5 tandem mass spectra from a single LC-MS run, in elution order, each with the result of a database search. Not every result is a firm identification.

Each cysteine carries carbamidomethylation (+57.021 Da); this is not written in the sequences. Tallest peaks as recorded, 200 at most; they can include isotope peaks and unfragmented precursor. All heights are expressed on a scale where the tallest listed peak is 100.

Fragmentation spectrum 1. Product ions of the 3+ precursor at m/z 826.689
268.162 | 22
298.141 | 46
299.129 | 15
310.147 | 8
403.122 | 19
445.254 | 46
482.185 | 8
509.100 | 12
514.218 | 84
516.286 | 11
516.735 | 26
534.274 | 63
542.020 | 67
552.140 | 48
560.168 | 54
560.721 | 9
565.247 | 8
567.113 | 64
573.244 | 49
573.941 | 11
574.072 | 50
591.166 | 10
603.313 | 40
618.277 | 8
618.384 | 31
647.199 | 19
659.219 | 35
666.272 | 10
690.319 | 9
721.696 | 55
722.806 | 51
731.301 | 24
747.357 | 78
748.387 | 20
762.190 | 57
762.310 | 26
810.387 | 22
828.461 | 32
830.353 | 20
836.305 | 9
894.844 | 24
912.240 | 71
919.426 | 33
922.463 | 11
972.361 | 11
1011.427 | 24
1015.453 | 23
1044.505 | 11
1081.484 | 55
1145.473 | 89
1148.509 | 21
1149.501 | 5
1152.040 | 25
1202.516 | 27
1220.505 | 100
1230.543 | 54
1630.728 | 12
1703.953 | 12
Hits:
1. SAGAEEREEGEIADDGDGSSAAAAGR - 90%
PTMs: none | Chemical formula: C95H152N32O46 | Stretches of unproven order: S1-E8, E9-E11, A13-D14, G16-D17, A22-R26
Identified fragments: y5 445.254 | y6 516.286 | b11(2+) 573.244 | y7 603.313 | b14(2+) 722.806 | y9 747.357 | b8 830.353 | b18(2+) 894.844 | y11 919.426 | b11 1145.473 | y14-H2O 1202.516 | y14 1220.505

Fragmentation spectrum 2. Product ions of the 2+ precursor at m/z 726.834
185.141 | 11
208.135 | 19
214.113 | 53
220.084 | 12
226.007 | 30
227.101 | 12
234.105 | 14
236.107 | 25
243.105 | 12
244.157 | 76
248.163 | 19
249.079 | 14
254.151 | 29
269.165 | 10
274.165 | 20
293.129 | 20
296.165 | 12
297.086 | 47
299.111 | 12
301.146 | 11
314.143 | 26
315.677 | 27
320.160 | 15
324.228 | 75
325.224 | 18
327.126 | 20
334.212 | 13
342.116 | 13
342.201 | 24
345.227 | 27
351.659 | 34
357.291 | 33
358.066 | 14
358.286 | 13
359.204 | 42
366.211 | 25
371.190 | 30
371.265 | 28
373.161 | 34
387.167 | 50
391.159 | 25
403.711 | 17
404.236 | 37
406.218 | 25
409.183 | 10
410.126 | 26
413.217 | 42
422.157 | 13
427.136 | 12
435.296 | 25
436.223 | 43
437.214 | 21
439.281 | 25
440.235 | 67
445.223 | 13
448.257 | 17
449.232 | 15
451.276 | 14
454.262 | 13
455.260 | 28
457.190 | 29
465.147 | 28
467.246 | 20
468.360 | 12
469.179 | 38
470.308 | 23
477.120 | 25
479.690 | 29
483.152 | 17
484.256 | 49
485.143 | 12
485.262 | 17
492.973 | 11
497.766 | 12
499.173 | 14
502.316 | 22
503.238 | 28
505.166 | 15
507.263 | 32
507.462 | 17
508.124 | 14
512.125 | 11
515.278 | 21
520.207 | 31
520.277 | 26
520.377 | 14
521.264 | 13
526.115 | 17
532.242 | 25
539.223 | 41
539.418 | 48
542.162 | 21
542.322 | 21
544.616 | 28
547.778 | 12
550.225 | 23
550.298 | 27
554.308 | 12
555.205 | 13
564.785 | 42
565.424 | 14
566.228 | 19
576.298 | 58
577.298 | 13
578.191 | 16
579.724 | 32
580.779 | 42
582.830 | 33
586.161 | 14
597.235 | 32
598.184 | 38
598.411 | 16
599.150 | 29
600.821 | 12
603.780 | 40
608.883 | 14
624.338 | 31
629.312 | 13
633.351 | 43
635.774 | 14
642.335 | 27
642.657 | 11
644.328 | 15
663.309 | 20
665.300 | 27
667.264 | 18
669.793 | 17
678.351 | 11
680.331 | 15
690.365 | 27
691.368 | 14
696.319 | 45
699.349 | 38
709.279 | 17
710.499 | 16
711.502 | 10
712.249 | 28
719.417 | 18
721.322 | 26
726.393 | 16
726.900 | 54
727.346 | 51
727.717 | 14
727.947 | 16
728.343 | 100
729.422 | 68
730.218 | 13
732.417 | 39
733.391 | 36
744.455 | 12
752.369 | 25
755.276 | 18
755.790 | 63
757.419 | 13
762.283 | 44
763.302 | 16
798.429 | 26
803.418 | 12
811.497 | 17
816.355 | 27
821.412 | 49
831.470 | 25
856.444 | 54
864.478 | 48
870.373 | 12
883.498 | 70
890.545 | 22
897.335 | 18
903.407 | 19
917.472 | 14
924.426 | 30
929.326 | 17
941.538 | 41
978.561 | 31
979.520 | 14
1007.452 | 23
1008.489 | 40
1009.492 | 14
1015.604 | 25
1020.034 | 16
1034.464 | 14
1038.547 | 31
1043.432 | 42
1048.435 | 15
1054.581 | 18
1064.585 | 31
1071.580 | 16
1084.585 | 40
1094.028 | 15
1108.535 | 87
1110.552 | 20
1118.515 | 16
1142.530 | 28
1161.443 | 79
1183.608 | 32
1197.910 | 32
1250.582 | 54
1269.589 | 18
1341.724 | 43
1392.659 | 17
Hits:
1. ALCTGEMGIGQSTK - 50%
Identified fragments: y2 248.163 | b5 503.238 | y5 520.277 | y6 633.351 | y7 690.365 | y7 13C 691.368 | b7 763.302 | y8-H2O 803.418 | y8 821.412 | y11 1108.535 | b11 1118.515

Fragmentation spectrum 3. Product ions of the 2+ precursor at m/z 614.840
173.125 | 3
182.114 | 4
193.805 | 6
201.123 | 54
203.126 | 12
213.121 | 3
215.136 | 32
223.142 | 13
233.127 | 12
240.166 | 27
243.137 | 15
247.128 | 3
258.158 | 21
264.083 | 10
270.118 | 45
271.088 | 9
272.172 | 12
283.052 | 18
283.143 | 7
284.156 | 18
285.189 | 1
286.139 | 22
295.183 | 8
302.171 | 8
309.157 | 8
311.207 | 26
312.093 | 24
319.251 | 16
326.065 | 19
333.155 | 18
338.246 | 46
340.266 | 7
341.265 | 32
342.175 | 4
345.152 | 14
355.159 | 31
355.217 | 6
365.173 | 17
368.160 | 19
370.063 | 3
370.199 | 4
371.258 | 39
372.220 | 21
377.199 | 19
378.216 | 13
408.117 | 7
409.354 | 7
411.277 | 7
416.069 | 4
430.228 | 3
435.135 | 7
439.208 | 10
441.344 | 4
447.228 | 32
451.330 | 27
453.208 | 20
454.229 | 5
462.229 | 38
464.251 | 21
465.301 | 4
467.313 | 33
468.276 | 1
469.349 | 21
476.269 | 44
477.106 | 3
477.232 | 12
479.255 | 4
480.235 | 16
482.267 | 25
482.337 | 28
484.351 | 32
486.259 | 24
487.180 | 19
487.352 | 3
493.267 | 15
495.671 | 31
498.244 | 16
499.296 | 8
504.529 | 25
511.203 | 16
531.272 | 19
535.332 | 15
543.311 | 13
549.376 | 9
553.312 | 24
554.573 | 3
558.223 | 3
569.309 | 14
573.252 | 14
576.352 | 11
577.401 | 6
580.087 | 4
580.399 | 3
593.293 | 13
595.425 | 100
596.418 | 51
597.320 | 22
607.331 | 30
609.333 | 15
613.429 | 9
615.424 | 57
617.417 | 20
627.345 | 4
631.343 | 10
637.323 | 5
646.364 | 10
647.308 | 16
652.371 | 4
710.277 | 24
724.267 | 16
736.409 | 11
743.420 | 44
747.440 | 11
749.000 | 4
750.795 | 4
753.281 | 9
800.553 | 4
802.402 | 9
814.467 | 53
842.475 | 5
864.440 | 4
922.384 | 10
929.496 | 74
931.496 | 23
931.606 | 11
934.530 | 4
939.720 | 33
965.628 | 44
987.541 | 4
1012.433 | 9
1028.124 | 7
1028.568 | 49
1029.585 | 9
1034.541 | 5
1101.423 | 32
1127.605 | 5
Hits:
1. TVVDAPAVVTEK - 99%
PTMs: none | Chemical formula: C54H93N13O19 | Stretches of unproven order: T1-V2, P6-V8, T10-K12
Identified fragments: b2 201.123 | y7(2+) 372.220 | y3 377.199 | y4 476.269 | b5 486.259 | y7 743.420 | y8 814.467 | y9 929.496 | y10 1028.568

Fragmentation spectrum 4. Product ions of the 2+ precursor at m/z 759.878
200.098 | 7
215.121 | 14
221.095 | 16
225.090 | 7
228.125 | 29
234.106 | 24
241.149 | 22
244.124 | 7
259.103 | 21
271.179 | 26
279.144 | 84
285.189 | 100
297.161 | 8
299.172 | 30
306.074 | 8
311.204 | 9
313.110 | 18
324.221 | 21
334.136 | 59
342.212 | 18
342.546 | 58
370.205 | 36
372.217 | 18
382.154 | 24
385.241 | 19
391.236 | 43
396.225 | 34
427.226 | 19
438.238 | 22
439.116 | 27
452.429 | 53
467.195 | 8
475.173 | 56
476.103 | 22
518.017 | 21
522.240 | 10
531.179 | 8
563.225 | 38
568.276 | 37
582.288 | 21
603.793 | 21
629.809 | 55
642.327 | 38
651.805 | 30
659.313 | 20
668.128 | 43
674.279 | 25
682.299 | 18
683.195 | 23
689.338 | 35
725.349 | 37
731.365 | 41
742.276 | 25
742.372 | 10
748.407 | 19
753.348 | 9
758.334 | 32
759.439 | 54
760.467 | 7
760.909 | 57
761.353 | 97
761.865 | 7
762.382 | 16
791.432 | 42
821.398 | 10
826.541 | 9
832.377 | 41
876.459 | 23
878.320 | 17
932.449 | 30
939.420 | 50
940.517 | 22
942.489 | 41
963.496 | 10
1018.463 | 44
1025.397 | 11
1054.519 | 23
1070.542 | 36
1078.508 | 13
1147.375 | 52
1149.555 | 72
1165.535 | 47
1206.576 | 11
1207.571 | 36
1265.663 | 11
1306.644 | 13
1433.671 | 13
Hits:
1. AAAVGAN[+0.9840]SQAAQSMLK - 75%
Identified fragments: a5 342.212 | b5 370.205 | y3 391.236 | y12(2+) 603.793 | y7-NH3 731.365 | y7 748.407 | b9-H2O 753.348 | y8 876.459 | y9 963.496 | y10 1078.508 | y11 1149.555 | y12 1206.576

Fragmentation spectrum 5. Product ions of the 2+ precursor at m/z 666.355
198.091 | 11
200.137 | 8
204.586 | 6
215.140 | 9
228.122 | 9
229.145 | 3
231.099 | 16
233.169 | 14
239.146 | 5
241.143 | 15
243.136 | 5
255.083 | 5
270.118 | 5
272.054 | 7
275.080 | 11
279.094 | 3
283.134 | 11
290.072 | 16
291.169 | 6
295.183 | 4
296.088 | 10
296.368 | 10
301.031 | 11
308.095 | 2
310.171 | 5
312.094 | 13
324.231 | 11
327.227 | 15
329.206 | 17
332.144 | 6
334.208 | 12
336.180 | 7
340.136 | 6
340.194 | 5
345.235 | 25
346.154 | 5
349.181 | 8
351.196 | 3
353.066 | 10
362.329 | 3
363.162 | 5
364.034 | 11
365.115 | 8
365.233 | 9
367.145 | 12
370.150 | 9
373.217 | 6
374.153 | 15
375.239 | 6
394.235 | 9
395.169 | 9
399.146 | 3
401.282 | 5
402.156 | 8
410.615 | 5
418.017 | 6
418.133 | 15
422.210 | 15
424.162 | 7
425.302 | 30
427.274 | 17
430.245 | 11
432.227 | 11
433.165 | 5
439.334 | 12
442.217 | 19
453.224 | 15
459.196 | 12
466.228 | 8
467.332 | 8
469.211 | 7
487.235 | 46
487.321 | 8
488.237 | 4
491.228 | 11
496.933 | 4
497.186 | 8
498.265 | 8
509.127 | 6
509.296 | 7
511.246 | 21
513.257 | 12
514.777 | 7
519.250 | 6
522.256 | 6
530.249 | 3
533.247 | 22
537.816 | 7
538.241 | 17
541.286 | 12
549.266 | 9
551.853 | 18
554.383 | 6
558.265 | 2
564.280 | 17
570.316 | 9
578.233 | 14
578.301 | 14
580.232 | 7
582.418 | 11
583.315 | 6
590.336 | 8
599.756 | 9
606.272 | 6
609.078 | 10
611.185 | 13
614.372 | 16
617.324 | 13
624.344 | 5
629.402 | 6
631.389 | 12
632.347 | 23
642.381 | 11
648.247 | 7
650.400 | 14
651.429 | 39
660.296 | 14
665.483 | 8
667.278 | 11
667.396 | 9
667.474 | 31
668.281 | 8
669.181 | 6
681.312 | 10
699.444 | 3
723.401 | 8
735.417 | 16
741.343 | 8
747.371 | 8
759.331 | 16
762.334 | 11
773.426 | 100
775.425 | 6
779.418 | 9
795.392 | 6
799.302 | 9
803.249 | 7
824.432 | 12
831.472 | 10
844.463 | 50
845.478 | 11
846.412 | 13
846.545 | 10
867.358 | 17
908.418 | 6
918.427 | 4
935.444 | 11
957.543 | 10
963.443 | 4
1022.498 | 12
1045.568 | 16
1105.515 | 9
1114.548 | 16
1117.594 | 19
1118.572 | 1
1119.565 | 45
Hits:
1. VNCIAPGFVPTR selected as M+1 - 30%
Identified fragments: a3 346.154 | y3 373.217 | b3 374.153 | b4 487.235 | b4 13C 488.237 | b5 558.265 | y7 773.426 | y8 844.463 | y9 957.543 | y10 1117.594

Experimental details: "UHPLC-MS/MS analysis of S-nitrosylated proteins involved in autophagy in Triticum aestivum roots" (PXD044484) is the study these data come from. The material is from Triticum aestivum. The study examines protein S-nitrosylation in wheat roots during induced autophagy. Roots were incubated in water (control), antimycin A, potassium nitrite or S-nitrosoglutathione, and gel bands reacting with anti-S-nitrosocysteine antibodies were cut and identified by bottom-up proteomics. Water-soluble root proteins separated by SDS-PAGE; immunoreactive bands excised, reduced (DTT), alkylated, in-gel trypsin digested, RP-SPE cleaned; nanoElute C18 40 cm nano-LC on timsTOF Pro, positive mode data-dependent MS/MS. Sample details: strain: Kazanskaya Yubileinaya; material: root tips; extract: water-soluble proteins, in-gel trypsin digest of excised gel band. Digest: trypsin. What were the spectra measured on? timsTOF Pro 2.